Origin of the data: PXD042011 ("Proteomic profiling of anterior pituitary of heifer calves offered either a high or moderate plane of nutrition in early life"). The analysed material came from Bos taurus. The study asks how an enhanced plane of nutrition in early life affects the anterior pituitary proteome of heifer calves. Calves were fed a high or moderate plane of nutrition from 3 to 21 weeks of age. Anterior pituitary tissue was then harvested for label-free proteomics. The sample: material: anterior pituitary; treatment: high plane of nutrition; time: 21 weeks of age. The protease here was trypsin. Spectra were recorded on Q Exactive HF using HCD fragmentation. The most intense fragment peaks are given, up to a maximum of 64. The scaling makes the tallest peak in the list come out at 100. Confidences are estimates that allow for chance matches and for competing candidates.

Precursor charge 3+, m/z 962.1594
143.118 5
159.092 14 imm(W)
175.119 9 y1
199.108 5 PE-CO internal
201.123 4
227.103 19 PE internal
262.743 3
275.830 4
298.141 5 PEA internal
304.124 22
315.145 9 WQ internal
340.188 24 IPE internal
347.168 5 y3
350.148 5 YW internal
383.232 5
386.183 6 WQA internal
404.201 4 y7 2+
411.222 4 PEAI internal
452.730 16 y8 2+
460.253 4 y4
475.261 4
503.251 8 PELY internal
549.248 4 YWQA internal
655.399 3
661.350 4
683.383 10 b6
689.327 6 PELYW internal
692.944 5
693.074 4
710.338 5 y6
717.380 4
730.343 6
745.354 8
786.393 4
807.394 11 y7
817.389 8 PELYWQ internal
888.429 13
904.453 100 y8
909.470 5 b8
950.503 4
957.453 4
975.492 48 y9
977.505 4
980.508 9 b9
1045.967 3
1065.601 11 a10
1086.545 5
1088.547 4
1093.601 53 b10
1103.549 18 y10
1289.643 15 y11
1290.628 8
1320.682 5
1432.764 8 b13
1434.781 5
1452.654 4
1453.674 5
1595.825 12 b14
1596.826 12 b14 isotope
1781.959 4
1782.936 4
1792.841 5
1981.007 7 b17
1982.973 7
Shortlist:
- ADLQRVPEAIPELYWQAPPSYLGDR | confident
Modifications: none
Share of listed intensity explained: 74%
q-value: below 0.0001
Protein's organism: Bos taurus